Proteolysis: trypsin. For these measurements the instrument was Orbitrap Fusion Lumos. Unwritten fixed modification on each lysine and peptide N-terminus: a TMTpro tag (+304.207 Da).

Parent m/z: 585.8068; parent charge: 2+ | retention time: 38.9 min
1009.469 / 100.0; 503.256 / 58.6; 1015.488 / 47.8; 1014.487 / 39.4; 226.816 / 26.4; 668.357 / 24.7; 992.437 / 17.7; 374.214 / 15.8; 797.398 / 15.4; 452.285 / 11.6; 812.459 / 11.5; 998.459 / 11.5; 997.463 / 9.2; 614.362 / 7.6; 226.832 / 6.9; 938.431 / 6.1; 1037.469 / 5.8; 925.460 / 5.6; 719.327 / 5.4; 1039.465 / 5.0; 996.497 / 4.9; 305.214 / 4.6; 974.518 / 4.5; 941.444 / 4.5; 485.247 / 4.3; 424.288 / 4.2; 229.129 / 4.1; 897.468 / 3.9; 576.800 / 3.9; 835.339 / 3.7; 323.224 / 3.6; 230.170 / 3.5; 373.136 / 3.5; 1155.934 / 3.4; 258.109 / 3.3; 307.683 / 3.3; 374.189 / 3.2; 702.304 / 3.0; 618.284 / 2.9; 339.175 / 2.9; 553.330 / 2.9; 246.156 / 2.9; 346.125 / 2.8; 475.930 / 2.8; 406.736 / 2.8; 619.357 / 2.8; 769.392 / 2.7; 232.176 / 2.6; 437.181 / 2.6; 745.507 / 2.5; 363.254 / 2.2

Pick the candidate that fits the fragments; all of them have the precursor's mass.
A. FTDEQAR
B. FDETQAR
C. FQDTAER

Answer: A
Matched b and y ions: 11 for A, 7 for B and 3 for C.

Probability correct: 99%
Peaks accounted for:
- y2 +AR, 246.156
- y3 +Q, 374.214
- y4 +E, 503.256
- y5 +D, 618.284
- y6 +T, 719.327
- b1 +F, 452.285
- b2 +T, 553.330
- b3 +D, 668.357
- b4 +E, 797.398
- b5 +Q, 925.460
- b6 +A, 996.497
- y2-NH3, 229.129
- y4-H2O, 485.247
- y6-NH3, 702.304
- a1, 424.288
- a5, 897.468
- parent-H2O²⁺, 576.800
- internal TDE, 346.125
- internal DEQ, 373.136
- tag ion, 305.214